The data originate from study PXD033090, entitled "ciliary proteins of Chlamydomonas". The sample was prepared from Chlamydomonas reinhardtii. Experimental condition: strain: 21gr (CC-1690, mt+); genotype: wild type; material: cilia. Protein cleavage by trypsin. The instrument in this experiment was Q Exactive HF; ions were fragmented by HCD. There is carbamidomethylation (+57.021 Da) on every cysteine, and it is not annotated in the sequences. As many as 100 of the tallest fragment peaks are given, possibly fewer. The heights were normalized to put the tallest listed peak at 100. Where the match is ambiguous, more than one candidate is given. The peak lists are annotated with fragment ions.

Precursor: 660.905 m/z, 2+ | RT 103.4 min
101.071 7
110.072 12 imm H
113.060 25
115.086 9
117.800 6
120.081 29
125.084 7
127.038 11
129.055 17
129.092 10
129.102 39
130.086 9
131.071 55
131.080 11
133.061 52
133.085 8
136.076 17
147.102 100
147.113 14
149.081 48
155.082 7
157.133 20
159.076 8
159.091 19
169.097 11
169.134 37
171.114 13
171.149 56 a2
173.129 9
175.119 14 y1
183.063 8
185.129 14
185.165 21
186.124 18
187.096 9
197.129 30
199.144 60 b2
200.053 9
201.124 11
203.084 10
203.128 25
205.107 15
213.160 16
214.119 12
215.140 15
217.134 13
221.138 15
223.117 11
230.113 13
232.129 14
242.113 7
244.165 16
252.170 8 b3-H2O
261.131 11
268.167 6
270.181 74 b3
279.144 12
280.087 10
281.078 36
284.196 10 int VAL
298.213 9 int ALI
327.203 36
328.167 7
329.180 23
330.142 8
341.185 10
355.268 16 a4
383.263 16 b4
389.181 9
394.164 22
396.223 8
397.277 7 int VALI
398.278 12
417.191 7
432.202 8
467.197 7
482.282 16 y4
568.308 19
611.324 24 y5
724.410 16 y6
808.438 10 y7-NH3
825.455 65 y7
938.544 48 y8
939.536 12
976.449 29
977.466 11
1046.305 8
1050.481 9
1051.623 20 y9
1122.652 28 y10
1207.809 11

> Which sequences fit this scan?
VVALITIEVHAR
Posterior probability: 99%

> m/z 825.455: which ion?
The annotation at m/z 825.455 is y7, which stands for the last 7 residues (TIEVHAR), charge 1+.

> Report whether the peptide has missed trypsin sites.
No missed sites.

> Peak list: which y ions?
y1, y4, y5, y6, y7, y8, y9 and y10.